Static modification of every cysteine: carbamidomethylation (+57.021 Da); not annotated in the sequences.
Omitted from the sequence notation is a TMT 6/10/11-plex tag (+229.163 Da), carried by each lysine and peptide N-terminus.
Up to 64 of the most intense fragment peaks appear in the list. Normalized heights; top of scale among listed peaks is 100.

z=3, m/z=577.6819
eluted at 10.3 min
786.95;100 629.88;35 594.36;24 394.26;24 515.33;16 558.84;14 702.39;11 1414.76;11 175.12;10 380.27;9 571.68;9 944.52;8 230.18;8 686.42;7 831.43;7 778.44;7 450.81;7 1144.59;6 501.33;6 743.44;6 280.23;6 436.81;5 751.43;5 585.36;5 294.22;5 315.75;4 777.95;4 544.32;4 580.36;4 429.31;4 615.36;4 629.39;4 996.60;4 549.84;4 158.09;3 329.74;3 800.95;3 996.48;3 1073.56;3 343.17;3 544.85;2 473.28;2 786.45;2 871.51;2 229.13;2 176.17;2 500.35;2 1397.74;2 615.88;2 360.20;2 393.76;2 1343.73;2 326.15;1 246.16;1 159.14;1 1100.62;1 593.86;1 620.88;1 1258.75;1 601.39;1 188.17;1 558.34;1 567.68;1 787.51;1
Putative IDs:
- KAELESAALNAR [99%]
Formula: C69[13C]8H133N19[15N]2O23
Precursor mass error: +8.4 ppm
Backbone bonds with an ion: 11 of 11
Source protein: Phenylalanine--tRNA ligase alpha subunit (pheS, P67037)
Position in protein: 75-86
Taxon: Escherichia coli
Measured neutral mass: 1730.024 Da
Ions assigned:
786.95;100(?) 629.88;35(b8 2+) 594.36;24(b7 2+) 394.26;24(?) 515.33;16(b5 2+) 558.84;14(b6 2+) 702.39;11(y7) 1414.76;11(?) 175.12;10(y1) 380.27;9(?) 571.68;9(precursor-H2O 3+) 944.52;8(y9) 230.18;8(?) 686.42;7(b9 2+) 831.43;7(y8) 778.44;7(?) 450.81;7(b4 2+) 1144.59;6(y11) 501.33;6(?) 743.44;6(b10 2+) 280.23;6(?) 436.81;5(?) 751.43;5(?) 585.36;5(b7-H2O 2+) 294.22;5(?) 315.75;4(?) 777.95;4(?) 544.32;4(y5) 580.36;4(?) 429.31;4(?) 615.36;4(y6) 629.39;4(?) 996.60;4(?) 549.84;4(b6-H2O 2+) 158.09;3(y1-NH3) 329.74;3(?) 800.95;3(?) 996.48;3(?) 1073.56;3(y10) 343.17;3(y3-NH3) 544.85;2(?) 473.28;2(y4) 786.45;2(?) 871.51;2(?) 229.13;2(y2-NH3) 176.17;2(?) 500.35;2(?) 1397.74;2(?) 615.88;2(?) 360.20;2(y3) 393.76;2(?) 1343.73;2(?) 326.15;1(?) 246.16;1(y2) 159.14;1(?) 1100.62;1(?) 593.86;1(?) 620.88;1(b8-H2O 2+) 1258.75;1(b8) 601.39;1(?) 188.17;1(?) 558.34;1(?) 567.68;1(?) 787.51;1(b3)

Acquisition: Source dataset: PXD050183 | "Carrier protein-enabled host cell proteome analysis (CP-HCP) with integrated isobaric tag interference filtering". Sample organism: Escherichia coli. Recorded for this sample: strain: DH5-alpha; material: cell lysate digest; medium: LB broth. Digestion enzyme: trypsin. Tandem mass spectra were obtained on Orbitrap Fusion by means of HCD fragmentation.